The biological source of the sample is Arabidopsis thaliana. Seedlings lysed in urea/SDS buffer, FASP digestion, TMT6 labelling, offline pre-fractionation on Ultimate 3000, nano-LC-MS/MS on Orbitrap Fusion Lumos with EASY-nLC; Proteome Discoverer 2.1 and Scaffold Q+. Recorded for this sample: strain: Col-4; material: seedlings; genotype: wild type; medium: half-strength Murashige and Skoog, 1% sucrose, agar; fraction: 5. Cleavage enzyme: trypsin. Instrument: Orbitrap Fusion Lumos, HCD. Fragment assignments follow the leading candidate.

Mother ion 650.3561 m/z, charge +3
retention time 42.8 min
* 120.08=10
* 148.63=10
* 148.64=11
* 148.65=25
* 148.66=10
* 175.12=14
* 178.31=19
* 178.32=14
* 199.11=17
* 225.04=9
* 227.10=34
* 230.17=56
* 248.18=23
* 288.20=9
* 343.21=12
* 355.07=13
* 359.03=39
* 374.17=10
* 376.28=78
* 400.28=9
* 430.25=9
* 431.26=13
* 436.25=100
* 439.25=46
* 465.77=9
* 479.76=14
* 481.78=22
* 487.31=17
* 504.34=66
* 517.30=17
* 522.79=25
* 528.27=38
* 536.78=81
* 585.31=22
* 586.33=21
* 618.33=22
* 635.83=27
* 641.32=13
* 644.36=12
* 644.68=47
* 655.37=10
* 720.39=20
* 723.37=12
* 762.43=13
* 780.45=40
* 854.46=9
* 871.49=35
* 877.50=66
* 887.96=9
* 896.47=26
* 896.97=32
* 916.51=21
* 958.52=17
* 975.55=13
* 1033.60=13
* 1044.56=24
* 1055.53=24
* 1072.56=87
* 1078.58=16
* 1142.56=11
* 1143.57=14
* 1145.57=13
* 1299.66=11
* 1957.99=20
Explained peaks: imm. F at 120.08 | PE-CO internal at 199.11 | PE internal at 227.10 | tag ion at 230.17 | b4++ at 343.21 | PEF internal at 374.17 | y1 at 376.28 | y5-H2O++ at 430.25 | b6++ at 436.25 | y5++ at 439.25 | b7++ at 479.76 | y2-NH3 at 487.31 | y2 at 504.34 | b8-NH3++ at 528.27 | b8++ at 536.78 | b9++ at 585.31 | b10-NH3++ at 641.32 | precursor-H2O+++ at 644.36 | precursor-NH3+++ at 644.68 | b11++ at 723.37 | y4-H2O at 762.43 | y4 at 780.45 | b6-NH3 at 854.46 | b6 at 871.49 | y5 at 877.50 | b7 at 958.52 | a8 at 1044.56 | b8-NH3 at 1055.53 | b8 at 1072.56 | y7 at 1078.58
Leading candidate: [TMT6plex]-IRGEADSNPEFQK[TMT6plex]
Estimated probability: 98%
Error: +2.3 ppm
Share of listed intensity explained: 64%
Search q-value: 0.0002
Measured neutral mass: 1948.046 Da
Residues the ladder does not order: I1-E4, A5-D6, E10-F11